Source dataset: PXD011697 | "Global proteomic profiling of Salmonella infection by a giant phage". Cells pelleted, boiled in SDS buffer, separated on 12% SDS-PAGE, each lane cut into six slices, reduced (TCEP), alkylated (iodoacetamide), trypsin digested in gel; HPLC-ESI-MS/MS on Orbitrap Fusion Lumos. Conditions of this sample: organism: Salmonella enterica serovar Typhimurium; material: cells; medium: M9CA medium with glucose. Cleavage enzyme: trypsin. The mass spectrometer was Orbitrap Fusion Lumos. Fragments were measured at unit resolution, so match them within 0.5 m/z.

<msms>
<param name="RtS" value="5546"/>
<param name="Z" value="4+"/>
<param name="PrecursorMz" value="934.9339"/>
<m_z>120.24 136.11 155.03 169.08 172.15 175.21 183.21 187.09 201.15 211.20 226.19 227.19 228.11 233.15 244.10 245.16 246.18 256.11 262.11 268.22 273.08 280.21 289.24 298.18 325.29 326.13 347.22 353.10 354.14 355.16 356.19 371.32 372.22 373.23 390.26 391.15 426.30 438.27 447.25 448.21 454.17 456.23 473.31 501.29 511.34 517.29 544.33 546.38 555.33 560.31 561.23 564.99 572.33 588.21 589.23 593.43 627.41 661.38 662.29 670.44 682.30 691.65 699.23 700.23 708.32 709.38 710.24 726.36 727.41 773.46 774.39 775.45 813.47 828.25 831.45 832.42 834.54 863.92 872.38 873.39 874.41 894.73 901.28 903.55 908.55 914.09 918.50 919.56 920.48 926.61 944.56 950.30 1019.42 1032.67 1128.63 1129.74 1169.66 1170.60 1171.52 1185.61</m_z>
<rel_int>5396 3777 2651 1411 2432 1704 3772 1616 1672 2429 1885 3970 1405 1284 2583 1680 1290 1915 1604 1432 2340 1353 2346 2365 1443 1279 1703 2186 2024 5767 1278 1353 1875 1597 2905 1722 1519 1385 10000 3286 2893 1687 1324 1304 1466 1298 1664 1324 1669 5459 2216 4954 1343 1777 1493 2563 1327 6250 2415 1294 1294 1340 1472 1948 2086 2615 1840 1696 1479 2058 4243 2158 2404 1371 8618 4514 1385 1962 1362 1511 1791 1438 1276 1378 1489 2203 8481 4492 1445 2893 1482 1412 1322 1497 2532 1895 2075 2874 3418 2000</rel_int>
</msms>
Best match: GNM[+15.9949]PEQVPEHM[+15.9949]ASLWGDYTFNDGPLSGLTLGTGGR 0.90
Mods: oxidation on M3 and oxidation on M11 | Precursor mass error: +3.5 ppm | Matched intensity: 43% | Bonds covered: 12 of 34 | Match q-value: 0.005 | Precursor neutral mass: 3735.706 Da | Residues whose order the peaks leave open: G1-N2, M3-D22, P24-L25
Ions assigned: y(1) = 175.21 | y(3) = 289.24 | y(4) = 390.26 | y(5) = 447.25 | y(6) = 560.31 | y(7) = 661.38 | y(8) = 774.39 | y(9) = 831.45 | y(10) = 918.50 | y(12) = 1128.63 | y(12)^2 = 564.99 | y(13) = 1185.61 | y(13)^2 = 593.43 | b(2) = 172.15 | y(4)-H2O = 372.22 | y(9)-H2O = 813.47 | b(2)-NH3 = 155.03 | F immonium = 120.24 | Y immonium = 136.11 | y(5)+i = 448.21 | y(6)+i = 561.23 | y(7)+i = 662.29 | y(8)+i = 775.45 | y(9)+i = 832.42 | y(10)+i = 919.56 | y(12)+i = 1129.74